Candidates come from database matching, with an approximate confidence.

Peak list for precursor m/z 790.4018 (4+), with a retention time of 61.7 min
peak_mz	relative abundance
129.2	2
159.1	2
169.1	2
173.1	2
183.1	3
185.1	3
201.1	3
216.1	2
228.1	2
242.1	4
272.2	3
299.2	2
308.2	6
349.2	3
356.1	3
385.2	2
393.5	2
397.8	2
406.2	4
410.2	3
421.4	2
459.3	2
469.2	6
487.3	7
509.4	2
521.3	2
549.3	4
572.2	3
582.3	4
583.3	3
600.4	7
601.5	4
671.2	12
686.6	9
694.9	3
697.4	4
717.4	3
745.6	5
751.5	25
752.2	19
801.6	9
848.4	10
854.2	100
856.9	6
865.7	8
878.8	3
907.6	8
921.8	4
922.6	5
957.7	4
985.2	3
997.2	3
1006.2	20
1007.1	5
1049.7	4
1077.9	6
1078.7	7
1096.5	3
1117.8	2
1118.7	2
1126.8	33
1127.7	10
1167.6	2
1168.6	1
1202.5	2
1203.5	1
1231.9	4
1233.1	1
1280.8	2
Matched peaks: 854.2: y24^3 | 1126.8: y21^2 | 751.5: y21^3 | 1006.2: y18^2 | 752.2: y13^2 | 671.2: y18^3 | 801.6: y14^2 | 865.7: y15^2 | 907.6: b9 | 487.3: b5 | 600.4: b6 | 469.2: b5-H2O | 1049.7: y19^2 | 957.7: y17^2 | 406.2: y4 | 582.3: b6-H2O | 697.4: b7 | 201.1: b2 | 183.1: b2-H2O | 521.3: y5 | 159.1: imm W
Peptide: ISQSALPPLPGSPAIQVNGEWETHKDSSGR [0.99]
Modified residues: none | Formula: C137H216N40O46 | Calculated mass: 3157.5792 Da | Precursor mass error: -0.4 ppm | Source protein: Rho GTPase-activating protein 12 (Arhgap12, Q8C0D4) | Taxon: Mus musculus | Residues the ladder does not order: I1-S2, Q3-A5, P8-L9, P10-G11, A14-I15, N18-K25, S27-R30

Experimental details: Sample source (organism): Mus musculus. Conditions of this sample: strain: TX1072 female embryonic stem cell line or derived clone; material: embryonic stem cell nuclear extract; extract: anti-FLAG immunoprecipitation, on-bead digest. Protease: trypsin. Fragmentation by HCD; spectra measured on Orbitrap Fusion. Expect fragment mass errors of up to 0.5 m/z.